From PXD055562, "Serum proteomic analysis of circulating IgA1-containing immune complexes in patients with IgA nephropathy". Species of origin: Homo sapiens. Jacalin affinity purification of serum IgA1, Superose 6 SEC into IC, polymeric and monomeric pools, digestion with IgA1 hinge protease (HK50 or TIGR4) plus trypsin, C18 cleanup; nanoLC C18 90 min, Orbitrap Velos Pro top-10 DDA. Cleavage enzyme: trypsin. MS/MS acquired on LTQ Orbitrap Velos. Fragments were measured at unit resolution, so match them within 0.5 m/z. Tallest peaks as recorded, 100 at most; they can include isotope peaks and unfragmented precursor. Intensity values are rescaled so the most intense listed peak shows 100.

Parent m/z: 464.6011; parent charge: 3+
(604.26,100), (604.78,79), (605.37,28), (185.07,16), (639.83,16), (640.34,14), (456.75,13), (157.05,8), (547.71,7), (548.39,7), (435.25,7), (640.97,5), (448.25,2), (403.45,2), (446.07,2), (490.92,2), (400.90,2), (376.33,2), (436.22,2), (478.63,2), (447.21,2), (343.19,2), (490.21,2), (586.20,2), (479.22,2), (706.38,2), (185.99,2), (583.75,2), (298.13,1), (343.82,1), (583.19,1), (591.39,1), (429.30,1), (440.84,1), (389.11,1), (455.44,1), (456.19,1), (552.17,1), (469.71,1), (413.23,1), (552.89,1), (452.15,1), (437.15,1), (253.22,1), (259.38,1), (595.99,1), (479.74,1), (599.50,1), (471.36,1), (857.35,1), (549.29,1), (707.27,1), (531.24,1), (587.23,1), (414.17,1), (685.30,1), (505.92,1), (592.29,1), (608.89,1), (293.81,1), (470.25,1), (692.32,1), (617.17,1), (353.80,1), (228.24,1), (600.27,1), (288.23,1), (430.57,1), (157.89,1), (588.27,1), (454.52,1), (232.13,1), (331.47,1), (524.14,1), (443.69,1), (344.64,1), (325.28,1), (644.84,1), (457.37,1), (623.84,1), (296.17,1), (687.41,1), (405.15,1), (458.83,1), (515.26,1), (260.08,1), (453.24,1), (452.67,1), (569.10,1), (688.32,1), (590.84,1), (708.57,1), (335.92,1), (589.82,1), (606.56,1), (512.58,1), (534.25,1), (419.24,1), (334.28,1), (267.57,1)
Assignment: IYSVKPLLDTSR, 35%
Labelled peaks:
157.05,y(1)-H2O
435.25,a(4)
456.75,y(8)-NH3^2 or y(8)-H2O^2
639.83,y(11)^2